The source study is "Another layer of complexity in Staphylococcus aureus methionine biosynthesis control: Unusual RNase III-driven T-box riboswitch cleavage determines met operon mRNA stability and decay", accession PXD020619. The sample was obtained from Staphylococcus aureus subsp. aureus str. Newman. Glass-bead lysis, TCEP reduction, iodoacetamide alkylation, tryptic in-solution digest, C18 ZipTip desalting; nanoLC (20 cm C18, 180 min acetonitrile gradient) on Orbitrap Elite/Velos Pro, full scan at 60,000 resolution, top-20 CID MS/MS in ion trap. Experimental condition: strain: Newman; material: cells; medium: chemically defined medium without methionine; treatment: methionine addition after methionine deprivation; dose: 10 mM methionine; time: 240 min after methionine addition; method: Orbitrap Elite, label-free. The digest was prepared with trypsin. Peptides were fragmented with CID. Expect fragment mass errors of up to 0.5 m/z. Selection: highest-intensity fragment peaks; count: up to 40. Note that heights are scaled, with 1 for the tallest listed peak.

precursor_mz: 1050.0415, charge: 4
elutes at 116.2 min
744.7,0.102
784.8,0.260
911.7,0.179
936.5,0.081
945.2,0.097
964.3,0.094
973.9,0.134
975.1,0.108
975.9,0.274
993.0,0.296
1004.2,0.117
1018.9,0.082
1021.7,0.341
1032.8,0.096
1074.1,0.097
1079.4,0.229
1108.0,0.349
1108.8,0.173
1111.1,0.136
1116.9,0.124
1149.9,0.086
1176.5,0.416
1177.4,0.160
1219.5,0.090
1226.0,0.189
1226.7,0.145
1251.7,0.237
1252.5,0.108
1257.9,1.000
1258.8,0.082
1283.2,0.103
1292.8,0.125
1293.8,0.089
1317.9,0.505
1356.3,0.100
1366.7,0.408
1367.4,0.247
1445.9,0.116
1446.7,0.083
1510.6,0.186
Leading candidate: DAIKPNLVQSIEGTPALVH(+57.02)GGPFANIAHGC(+57.02)NSILATETAR
Conf.: 0.10
Could also be: DAIKPNLVQSIEGTPALVHGGPFANIAH(+57.02)GC(+57.02)NSILATETAR - 0.10; (+57.02)-DAIKPNLVQSIEGTPALVHGGPFANIAHGC(+57.02)NSILATETAR - 0.05
Too few site-determining ions to place the modification firmly.
Measured neutral mass: 4196.137 Da
Assignments, assuming the first: {"y21++": 1079.4, "y22++": 1176.5, "y23++": 1226.0, "b25++ or y12+": 1292.8, "y25++": 1317.9, "y26++": 1366.7}